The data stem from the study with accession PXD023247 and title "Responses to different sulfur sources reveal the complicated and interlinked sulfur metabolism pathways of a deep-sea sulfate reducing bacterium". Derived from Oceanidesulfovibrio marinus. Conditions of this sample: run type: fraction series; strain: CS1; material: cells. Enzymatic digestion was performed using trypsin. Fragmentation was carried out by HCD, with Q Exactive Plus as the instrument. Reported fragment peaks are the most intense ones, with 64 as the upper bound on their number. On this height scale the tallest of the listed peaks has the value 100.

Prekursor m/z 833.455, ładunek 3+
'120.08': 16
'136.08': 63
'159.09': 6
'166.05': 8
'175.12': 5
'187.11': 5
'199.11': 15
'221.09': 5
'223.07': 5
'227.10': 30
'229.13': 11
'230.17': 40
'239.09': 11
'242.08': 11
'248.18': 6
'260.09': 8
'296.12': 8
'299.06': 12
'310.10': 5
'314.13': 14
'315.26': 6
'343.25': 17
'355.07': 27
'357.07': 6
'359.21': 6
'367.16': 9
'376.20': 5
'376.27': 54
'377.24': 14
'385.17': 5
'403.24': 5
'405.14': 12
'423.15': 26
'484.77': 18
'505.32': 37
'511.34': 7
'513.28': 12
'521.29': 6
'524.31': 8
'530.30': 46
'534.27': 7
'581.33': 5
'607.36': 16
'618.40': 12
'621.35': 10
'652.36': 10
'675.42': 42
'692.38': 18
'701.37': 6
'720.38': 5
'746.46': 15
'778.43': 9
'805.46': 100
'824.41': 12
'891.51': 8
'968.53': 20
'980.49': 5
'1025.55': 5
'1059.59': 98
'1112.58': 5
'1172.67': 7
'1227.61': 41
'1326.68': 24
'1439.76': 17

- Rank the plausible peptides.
  - [+229.1629]-LYDALYGSDVIPESAGLEK[+229.1629] (prob. 0.99)

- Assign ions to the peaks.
  - 136.08: immonium Y
- 199.11: internal PE-CO
- 221.09: internal YG
- 227.10: internal PE
- 230.17: tag ion
- 242.08: internal GSD-H2O
- 260.09: internal GSD
- 296.12: internal PES-H2O
- 314.13: internal PES
- 315.26: a(1)+
- 343.25: b(1)+
- 376.27: y(1)+
- 385.17: internal PESA
- 423.15: internal YGSD
- 505.32: y(2)+
- 521.29: y(8)-H2O++
- 530.30: y(8)++
- 618.40: y(3)+
- 621.35: b(3)+
- 675.42: y(4)+
- 692.38: b(4)+
- 746.46: y(5)+
- 805.46: b(5)+
- 968.53: b(6)+
- 1025.55: b(7)+
- 1059.59: y(8)+
- 1112.58: b(8)+
- 1172.67: y(9)+
- 1227.61: b(9)+
- 1326.68: b(10)+
- 1439.76: b(11)+